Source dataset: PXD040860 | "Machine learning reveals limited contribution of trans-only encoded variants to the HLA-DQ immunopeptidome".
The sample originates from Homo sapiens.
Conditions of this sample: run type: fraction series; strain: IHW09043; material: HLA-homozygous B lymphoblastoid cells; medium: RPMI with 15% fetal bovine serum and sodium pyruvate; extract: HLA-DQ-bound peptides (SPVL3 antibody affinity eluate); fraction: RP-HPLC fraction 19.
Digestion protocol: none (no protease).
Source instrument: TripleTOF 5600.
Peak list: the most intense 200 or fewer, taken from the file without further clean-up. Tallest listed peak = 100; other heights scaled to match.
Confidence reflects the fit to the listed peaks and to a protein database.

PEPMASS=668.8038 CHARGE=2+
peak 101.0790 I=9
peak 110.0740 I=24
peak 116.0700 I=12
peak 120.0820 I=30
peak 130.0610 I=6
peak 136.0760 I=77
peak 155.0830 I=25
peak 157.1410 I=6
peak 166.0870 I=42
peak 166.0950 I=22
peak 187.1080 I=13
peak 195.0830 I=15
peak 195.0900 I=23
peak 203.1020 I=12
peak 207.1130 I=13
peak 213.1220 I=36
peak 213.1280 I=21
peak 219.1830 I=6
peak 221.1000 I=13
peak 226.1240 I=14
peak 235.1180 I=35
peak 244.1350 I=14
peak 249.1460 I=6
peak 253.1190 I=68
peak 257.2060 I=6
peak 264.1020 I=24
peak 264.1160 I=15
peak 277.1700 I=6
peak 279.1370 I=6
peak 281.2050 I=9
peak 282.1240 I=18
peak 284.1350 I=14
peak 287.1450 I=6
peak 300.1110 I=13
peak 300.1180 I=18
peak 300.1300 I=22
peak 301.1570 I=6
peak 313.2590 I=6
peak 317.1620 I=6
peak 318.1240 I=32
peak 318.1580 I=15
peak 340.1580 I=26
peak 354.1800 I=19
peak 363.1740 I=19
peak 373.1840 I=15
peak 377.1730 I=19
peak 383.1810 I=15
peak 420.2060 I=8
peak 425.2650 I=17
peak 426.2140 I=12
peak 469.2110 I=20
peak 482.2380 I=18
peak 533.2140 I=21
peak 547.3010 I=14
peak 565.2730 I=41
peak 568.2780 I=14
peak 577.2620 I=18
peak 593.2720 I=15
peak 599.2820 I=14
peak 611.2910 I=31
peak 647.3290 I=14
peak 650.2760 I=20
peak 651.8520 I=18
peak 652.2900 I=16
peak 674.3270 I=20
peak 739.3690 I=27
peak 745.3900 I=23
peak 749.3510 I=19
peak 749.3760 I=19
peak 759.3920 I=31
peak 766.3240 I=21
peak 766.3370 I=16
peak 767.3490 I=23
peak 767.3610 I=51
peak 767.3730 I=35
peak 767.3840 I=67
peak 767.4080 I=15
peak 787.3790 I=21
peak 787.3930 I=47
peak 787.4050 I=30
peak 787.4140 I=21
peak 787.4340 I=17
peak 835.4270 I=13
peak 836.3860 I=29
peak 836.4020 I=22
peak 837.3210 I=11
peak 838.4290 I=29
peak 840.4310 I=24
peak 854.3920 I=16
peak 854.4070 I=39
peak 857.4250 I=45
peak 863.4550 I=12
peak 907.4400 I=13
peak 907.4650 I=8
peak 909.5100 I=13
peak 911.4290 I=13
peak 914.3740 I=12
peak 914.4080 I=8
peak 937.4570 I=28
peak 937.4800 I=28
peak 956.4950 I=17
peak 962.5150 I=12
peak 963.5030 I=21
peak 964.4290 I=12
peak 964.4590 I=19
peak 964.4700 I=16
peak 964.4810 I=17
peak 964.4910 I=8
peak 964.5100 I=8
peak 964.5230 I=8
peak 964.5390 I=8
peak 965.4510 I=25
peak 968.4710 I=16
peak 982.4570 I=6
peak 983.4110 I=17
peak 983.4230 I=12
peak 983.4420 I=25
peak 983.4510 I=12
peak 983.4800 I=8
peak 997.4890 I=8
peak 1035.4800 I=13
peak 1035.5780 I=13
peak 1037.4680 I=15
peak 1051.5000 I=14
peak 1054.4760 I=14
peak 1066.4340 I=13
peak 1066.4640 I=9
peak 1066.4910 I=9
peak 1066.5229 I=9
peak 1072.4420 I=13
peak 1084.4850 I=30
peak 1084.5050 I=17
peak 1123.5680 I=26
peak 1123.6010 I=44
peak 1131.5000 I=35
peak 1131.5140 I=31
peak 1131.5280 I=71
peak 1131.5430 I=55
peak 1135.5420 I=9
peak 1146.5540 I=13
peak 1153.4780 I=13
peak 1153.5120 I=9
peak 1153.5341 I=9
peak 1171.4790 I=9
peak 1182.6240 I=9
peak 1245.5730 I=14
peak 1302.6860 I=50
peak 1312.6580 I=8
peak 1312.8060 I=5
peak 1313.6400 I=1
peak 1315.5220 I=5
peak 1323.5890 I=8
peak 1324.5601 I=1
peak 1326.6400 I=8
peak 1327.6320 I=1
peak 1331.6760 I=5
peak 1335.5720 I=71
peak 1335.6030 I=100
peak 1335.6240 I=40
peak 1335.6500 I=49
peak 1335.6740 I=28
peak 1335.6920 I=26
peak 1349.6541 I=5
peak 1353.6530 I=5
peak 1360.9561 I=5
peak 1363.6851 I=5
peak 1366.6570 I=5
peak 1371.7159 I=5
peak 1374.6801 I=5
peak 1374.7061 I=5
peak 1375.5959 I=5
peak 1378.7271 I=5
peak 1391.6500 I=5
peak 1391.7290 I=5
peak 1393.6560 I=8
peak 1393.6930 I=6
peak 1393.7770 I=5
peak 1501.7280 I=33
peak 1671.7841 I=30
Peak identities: y1 +F = 166.0870, y2 +S = 253.1190, b2 +GH = 195.0900, b3 +S = 282.1240, b5 +VT = 482.2380, b6 +E = 611.2910, b8 +GV = 767.3730, b9 +S = 854.4070, b10 +E = 983.4420, b11 +T = 1084.4850, y10-H2O = 1037.4680, b4-H2O = 363.1740, b6-H2O = 593.2720, b8-H2O = 749.3510, b9-H2O = 836.3860, b10-H2O = 965.4510, b11-H2O = 1066.4910, b12-H2O = 1153.5120, b12-H2O++ = 577.2620, imm(H) = 110.0740, imm(F) = 120.0820
Ranked matches:
1. GHSVTEGVSETSF (confidence 99%)
PTMs: none
Molecular formula: C56H85N15O23
Calculated monoisotopic mass: 1335.5943 Da
Precursor mass error: -0.9 ppm
Intensity explained: 16%
Bonds covered: 9 of 12
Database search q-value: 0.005
Precursor neutral mass: 1335.593 Da
Order taken from the database: G1-H2, V4-T5, G7-V8